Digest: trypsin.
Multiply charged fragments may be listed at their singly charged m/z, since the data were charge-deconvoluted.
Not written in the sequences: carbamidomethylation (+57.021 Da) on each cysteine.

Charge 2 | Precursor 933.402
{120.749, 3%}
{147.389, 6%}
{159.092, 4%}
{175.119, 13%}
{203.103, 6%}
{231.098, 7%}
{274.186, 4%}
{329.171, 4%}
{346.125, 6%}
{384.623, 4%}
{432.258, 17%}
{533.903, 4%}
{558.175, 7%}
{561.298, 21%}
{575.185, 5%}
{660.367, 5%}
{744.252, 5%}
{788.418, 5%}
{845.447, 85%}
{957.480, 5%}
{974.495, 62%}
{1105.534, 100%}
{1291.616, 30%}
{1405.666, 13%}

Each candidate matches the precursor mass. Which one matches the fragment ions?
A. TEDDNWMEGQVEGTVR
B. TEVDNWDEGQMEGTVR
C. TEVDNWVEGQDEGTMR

A (TEDDNWMEGQVEGTVR). b and y ion matches: 14 for A, 5 for B and 2 for C.

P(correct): 99%
Peak assignments:
159.09 immonium W
175.12 y1
203.10 a2
231.10 b2
274.19 y2
346.13 b3
432.26 y4
558.18 b5-NH3
561.30 y5
575.19 b5
660.37 y6
744.25 b6-NH3
788.42 y7
845.45 y8
957.48 y9-NH3
974.50 y9
1105.53 y10
1291.62 y11
1405.67 y12